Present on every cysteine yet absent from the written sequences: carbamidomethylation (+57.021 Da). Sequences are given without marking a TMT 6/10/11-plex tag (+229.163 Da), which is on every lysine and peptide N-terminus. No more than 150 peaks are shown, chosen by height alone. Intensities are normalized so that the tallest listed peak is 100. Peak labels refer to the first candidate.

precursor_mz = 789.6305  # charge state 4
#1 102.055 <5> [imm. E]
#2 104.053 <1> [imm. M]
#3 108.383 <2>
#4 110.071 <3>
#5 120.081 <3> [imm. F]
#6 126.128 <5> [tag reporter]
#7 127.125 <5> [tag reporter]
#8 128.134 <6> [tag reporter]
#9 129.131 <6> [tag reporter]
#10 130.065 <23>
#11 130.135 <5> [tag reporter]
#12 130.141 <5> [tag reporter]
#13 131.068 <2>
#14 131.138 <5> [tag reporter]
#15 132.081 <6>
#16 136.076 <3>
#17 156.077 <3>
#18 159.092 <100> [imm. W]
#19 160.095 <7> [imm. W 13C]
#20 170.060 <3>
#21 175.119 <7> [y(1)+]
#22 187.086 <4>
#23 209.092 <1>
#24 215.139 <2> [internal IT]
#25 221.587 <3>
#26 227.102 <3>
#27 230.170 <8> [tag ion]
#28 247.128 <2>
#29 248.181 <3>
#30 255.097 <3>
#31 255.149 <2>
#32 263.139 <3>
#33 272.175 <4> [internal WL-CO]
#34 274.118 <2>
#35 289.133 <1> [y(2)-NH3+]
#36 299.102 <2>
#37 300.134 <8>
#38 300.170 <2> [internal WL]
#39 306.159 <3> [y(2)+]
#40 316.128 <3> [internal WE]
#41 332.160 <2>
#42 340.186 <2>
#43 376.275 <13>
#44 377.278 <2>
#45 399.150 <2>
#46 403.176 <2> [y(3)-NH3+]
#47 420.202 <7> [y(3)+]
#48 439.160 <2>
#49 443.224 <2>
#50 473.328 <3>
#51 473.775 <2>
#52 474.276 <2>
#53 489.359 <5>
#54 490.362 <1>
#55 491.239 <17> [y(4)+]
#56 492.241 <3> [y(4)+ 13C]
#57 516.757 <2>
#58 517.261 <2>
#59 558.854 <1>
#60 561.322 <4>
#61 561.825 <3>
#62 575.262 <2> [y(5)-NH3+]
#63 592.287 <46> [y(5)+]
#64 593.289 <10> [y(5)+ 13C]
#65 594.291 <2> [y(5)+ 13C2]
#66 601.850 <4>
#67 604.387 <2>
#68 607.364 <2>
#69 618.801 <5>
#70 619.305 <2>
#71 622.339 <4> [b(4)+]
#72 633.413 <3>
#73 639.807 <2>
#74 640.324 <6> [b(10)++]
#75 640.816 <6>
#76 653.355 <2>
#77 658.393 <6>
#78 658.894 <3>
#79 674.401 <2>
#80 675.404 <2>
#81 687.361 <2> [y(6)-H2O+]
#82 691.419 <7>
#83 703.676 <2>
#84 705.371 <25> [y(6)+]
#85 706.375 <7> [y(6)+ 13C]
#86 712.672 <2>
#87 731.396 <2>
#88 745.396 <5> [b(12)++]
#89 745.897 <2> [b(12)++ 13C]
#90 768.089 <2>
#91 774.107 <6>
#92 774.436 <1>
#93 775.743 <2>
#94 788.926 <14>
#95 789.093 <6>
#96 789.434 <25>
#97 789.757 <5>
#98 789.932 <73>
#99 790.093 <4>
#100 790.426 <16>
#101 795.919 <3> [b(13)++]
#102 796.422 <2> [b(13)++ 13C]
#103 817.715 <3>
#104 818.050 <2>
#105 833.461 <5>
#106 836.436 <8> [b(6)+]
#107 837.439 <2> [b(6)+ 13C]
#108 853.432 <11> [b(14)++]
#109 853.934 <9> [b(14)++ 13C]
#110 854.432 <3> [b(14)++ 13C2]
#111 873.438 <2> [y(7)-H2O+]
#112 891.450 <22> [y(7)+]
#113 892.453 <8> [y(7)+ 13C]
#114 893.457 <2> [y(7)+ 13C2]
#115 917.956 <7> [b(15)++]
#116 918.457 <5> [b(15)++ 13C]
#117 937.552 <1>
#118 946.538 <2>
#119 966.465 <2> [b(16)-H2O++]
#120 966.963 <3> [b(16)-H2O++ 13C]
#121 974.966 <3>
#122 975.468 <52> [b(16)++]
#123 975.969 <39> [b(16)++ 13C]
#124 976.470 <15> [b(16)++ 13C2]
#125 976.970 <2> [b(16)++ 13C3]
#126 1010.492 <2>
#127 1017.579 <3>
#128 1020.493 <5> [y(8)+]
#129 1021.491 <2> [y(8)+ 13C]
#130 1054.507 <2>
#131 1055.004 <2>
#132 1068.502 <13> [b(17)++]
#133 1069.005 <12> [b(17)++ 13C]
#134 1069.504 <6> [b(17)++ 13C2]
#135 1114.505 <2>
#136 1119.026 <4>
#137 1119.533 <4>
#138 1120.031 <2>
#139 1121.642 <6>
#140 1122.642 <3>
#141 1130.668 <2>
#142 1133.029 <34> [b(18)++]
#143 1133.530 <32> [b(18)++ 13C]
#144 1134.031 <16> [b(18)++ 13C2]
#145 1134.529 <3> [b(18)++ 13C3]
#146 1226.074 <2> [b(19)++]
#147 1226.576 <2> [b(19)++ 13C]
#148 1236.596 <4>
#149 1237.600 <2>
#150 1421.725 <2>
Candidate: GFSTVDSAERPITDEDWEWLTANMR
Confidence in the match: 50%
Also possible: GFSTVDSAERPLTDEDWEWLTANMR - 50%
Leucine and isoleucine cannot be told apart here.

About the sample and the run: Species: Oceanidesulfovibrio marinus. Conditions of this sample: run type: fraction series; strain: CS1; material: cells. Digestion was done with trypsin. The measurements used Q Exactive Plus as the mass spectrometer and HCD for fragmentation.